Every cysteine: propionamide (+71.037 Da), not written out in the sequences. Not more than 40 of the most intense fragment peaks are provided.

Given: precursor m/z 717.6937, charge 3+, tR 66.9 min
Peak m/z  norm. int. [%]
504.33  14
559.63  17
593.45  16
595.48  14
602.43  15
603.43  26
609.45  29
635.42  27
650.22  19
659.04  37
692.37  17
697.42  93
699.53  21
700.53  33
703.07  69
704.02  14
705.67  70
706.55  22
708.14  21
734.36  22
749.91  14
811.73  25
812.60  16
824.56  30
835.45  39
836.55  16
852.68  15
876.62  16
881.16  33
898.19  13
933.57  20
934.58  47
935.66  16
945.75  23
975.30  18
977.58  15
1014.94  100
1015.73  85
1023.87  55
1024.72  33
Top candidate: NKGFQVAEEDVVTVMLEDK
ID confidence: near certain, 99%
Monoisotopic mass: 2150.0565 Da; Cleavages seen: 7 of 18; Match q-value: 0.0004; Neutral mass: 2150.059 Da; Order not fixed by the main ion series: N1-V11, D18-K19
Fragment ions: {"y4": 504.33, "b11++": 609.45, "y5": 635.42, "b12++": 659.04, "b13-H2O++": 700.53, "y6": 734.36, "b15++": 824.56, "y7": 835.45, "y7 isotope": 836.55, "b16++": 881.16, "y8": 934.58, "y8 isotope": 935.66, "b17++": 945.75}

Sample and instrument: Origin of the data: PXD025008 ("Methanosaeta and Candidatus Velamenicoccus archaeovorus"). Sample details: run type: fraction series; organism: Methanosaeta and Candidatus Velamenicoccus archaeovorus (enrichment culture); material: cells; medium: methanogenic medium with limonene as carbon source; fraction: gel slice 10. The digest was prepared with trypsin. Spectra were acquired by CID fragmentation; the instrument was LTQ Orbitrap Velos. Fragment m/z values are accurate only to about 0.5.